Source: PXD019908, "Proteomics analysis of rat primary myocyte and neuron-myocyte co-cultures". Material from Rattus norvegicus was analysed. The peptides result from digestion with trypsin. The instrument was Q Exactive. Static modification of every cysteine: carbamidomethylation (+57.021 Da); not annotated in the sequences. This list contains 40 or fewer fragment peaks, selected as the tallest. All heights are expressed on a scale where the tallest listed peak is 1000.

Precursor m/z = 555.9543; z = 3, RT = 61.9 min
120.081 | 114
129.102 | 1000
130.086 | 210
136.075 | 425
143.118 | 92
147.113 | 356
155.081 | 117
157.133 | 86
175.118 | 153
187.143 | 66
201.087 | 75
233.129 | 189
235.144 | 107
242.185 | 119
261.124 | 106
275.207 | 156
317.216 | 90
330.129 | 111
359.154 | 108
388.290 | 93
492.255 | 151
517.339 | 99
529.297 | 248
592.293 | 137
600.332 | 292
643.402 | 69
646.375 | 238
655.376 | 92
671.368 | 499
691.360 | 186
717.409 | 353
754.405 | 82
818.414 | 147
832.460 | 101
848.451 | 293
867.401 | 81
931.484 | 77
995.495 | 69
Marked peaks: 147.113: y1; 275.207: y2; 388.290: y3; 517.339: y4; 646.375: y5; 717.409: y6; 848.451: y7; 995.495: y8; 529.297: b5; 600.332: b6; 671.368: b7; 818.414: b8; 129.102: y1-H2O; 130.086: y1-NH3; 931.484: y8-CH4SO; 754.405: b8-CH4SO; 201.087: int(AE); 242.185: int(LK); 330.129: int(AEE); 359.154: int(TDAA)
Suggested sequence: KAITDAAM[Oxidation]MAEELKK (confidence 98%)
Monoisotopic mass: 1664.8477 Da
Intensity explained: 66%
Backbone bonds with an ion: 10 of 14
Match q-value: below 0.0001
Neutral mass: 1664.841 Da
Stretches of unproven order: K1-D5